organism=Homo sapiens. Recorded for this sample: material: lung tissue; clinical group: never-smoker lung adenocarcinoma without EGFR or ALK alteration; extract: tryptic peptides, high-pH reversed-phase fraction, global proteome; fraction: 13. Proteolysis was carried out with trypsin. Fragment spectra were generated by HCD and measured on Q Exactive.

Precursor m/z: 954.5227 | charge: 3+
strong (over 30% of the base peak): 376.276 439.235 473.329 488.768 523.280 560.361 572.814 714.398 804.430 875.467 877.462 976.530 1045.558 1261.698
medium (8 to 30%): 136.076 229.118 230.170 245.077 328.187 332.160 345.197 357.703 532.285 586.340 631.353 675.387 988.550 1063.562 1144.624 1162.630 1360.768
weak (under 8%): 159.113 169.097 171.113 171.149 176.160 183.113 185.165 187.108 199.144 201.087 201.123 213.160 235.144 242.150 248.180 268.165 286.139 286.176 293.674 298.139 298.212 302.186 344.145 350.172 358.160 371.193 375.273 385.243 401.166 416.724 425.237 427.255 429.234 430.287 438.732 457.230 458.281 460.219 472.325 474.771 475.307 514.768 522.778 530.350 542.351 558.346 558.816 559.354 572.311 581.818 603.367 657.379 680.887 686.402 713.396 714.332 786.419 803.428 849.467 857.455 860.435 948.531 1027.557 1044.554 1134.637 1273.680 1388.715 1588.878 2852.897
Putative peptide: [+229.1629]-DLQQYVSVVVLDEVGLAEDSPK[+229.1629] - high, 99%
Mods: a TMT 6/10/11-plex tag on the N-terminus and a TMT 6/10/11-plex tag on K22
Calculated mass: 2860.5476 Da
Share of listed intensity explained: 65%
Protein's organism: Homo sapiens
Order not shown by the fragments: E13-G15
Labelled peaks:
136.08: Imm-Y
159.11: internal-VS-CO
169.10: internal-VS-H2O
171.11: internal-GL
171.15: internal-VV-CO
185.17: internal-VL-CO
187.11: internal-VS
199.14: internal-VV
201.09: internal-AE
201.12: internal-LD-CO
213.16: internal-VL
229.12: internal-LD
230.17: whole tag
242.15: internal-LQ
245.08: internal-DE
268.17: internal-VSV-H2O
286.14: internal-EVG
286.18: internal-VSV
298.21: internal-VVV
328.19: internal-VLD
332.16: internal-YVS-H2O
344.15: internal-DEV
345.20: b1
350.17: internal-YVS
358.16: internal-LDE
371.19: internal-GLAE
376.28: y1
385.24: internal-VSVV
401.17: internal-DEVG
427.26: internal-VVLD
429.23: y6-H2O²⁺
430.29: a2
457.23: internal-VLDE
458.28: b2
473.33: y2
542.35: y3-H2O
558.35: a3
560.36: y3
586.34: b3
657.38: y4-H2O
675.39: y4
686.40: a4
714.40: b4
786.42: y5-H2O
804.43: y5
849.47: a5
857.46: y6-H2O
860.44: b5-NH3
875.47: y6
877.46: b5
948.53: a6
976.53: b6
988.55: y7
1027.56: y8-H2O
1063.56: b7
1134.64: a8
1162.63: b8
1261.70: b9
1273.68: y10
1360.77: b10
1388.72: y11
1588.88: b12